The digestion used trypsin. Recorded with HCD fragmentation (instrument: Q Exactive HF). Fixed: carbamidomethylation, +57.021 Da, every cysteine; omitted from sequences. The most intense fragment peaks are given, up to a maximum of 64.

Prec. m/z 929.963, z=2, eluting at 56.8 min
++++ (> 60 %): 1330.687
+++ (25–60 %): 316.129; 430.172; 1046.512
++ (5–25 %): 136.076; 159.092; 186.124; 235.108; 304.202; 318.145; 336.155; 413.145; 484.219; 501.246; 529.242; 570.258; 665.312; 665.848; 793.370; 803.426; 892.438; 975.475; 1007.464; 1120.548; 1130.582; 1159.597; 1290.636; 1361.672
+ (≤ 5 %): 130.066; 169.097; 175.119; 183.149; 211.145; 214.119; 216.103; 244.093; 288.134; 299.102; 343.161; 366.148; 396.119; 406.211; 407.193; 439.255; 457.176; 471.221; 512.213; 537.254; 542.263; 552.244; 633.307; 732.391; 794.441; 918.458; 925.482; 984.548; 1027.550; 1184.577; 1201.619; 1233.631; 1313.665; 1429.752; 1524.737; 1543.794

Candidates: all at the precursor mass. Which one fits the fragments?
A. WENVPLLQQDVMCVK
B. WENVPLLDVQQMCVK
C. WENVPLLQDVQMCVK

Option: B; peptide: WENVPLLDVQQMCVK.

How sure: almost certain, 99%
Annotation:
159.092,imm(W)
183.149,internal PL-CO
186.124,internal NV-CO
211.145,internal PL
214.119,internal NV
244.093,internal EN
288.134,a2
316.129,b2
343.161,internal ENV
406.211,y3
413.145,b3-NH3
430.172,b3
439.255,internal PLLD
471.221,internal DVQQ
501.246,a4
512.213,b4-NH3
529.242,b4
537.254,y4
665.312,y5
665.848,y11++
793.370,y6
892.438,y7
1007.464,y8
1120.548,y9
1233.631,y10
1313.665,y11-NH3
1330.687,y11
1429.752,y12
1543.794,y13
Probable second peptide in the scan: YATYAMLAGDASILDER/2 at m/z 930.44, with y1 175.119, b2 235.108, b3 336.155, b5 570.258, y6 732.391, y7 803.426, y8 918.458, y9 975.475, y10 1046.512, y11 1159.597, y12 1290.636, y13 1361.672, y14 1524.737